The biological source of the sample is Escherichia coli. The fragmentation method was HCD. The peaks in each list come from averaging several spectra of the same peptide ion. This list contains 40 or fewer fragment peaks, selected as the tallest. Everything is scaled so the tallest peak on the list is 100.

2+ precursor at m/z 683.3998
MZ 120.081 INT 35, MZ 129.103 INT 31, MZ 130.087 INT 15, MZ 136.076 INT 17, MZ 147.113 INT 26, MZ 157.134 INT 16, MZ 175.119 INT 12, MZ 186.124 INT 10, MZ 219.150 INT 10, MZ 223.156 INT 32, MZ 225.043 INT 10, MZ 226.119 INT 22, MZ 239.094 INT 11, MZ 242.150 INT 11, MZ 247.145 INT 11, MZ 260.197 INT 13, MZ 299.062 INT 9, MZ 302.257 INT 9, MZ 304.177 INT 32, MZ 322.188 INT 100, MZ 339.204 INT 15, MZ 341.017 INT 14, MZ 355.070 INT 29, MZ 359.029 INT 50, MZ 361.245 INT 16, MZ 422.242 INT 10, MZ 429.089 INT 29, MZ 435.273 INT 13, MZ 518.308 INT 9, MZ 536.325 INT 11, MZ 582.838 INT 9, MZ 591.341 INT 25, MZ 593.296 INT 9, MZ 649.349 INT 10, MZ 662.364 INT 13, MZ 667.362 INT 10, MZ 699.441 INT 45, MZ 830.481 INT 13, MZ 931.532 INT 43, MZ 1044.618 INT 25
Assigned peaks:
- 322.188: b3
- 699.441: y6
- 931.532: y8
- 304.177: b3-H2O
- 129.103: y1-H2O
- 147.113: y1
- 1044.618: y9
- 591.341: y10²⁺
- 226.119: internal PQ
- 157.134: a2
- 361.245: y3
- 130.087: y1-NH3
- 339.204: internal PQL
- 260.197: y2
- 435.273: b4
- 830.481: y7
- 536.325: b5
- 242.150: internal QL
- 667.362: b6
- 649.349: b6-H2O
- 518.308: b5-H2O
Proposed sequence: AIHLTMPQLTLK - very strong, 99%
Modifications: none
Elemental formula: C62H108N16O16S
Intensity explained: 60%
Bonds covered: 8 of 11